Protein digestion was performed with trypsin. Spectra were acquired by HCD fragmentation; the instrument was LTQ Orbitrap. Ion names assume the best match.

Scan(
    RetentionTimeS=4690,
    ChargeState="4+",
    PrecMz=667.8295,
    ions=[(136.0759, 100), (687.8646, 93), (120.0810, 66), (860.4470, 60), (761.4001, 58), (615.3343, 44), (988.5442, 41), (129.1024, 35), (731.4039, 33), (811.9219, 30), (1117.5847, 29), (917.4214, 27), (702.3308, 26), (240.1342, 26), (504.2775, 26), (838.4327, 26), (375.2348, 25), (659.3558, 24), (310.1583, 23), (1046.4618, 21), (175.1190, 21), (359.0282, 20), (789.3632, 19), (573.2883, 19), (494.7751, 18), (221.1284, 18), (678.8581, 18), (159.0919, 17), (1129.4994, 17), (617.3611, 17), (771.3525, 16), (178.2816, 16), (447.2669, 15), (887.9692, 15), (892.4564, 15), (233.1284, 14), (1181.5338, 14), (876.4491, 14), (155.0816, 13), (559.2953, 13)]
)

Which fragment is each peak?
y1 = 175.1190, y3 = 375.2348, y4 = 504.2775, y5 = 617.3611, y6 = 731.4039, y7 = 860.4470, y8 = 988.5442, y8 2+ = 494.7751, y9 = 1117.5847, y9 2+ = 559.2953, y11 2+ = 659.3558, y12 2+ = 687.8646, y13 2+ = 761.4001, y14 2+ = 811.9219, y15 2+ = 876.4491, b5 = 573.2883, b6 = 702.3308, b7 = 789.3632, b8 = 917.4214, b9 = 1046.4618, y12-H2O 2+ = 678.8581, b7-H2O = 771.3525, b10-H2O = 1129.4994, Imm-F = 120.0810

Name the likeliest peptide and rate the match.
KSLEDESQETFGSLEKENLESLR (near certain, 99%)

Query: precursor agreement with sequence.
m/z (calc) = 667.8292; error = +0.5 ppm.

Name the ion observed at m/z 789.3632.
mz=789.3632; ion=b7; description=the first 7 residues (KSLEDES), charge 1+

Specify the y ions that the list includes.
y1, y3, y4, y5, y6, y7, y8, y9, y11, y12, y13, y14 and y15.

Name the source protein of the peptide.
Nestin (Nes, Q6P5H2), residues 1009 to 1031.